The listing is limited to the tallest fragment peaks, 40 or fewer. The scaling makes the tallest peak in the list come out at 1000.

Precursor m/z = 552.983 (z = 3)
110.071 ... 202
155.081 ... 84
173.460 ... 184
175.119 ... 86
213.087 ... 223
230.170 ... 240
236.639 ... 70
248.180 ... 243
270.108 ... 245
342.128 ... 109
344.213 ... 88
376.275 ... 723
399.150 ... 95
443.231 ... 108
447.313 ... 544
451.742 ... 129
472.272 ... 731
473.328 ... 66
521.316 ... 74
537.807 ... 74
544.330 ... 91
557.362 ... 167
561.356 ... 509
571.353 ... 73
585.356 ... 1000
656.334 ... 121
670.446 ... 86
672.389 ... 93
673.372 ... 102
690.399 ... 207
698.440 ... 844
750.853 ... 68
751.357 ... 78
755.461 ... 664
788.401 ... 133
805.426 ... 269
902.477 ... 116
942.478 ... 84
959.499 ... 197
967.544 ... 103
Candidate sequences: {"[TMT6plex]-NQLLGPDENAK[TMT6plex]": 0.99}
Mods: a TMT 6/10/11-plex tag on the N-terminus and a TMT 6/10/11-plex tag on K11 | Calculated mass: 1655.9248 Da | Bond coverage: 10 of 10 | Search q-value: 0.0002 | From protein: Tyrosine-protein phosphatase non-receptor type 6 (PTPN6, P29350) | Location: 309-319 | Taxon: Homo sapiens | Precursor neutral mass: 1655.927 Da | Residues the ladder does not order: none
Peak labels:
  155.081 internal GP
  213.087 internal PD
  230.170 whole tag
  270.108 internal GPD
  342.128 internal PDE
  344.213 b1
  376.275 y1
  399.150 internal GPDE
  443.231 y6-NH3²⁺
  447.313 y2
  451.742 y6²⁺
  472.272 b2
  544.330 y3-NH3
  557.362 a3
  561.356 y3
  585.356 b3
  670.446 a4
  672.389 y4-H2O
  673.372 y4-NH3
  690.399 y4
  698.440 b4
  755.461 b5
  788.401 y5-NH3
  805.426 y5
  902.477 y6
  942.478 y7-NH3
  959.499 y7
  967.544 b7

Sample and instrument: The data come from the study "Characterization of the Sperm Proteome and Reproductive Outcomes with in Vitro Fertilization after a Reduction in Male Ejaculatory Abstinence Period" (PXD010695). The sample originates from Homo sapiens. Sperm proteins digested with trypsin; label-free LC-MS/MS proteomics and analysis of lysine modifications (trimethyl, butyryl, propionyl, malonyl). Conditions of this sample: material: sperm from semen; clinical group: normal. Cleaved with trypsin. Instrument = Orbitrap Fusion; fragmentation = HCD.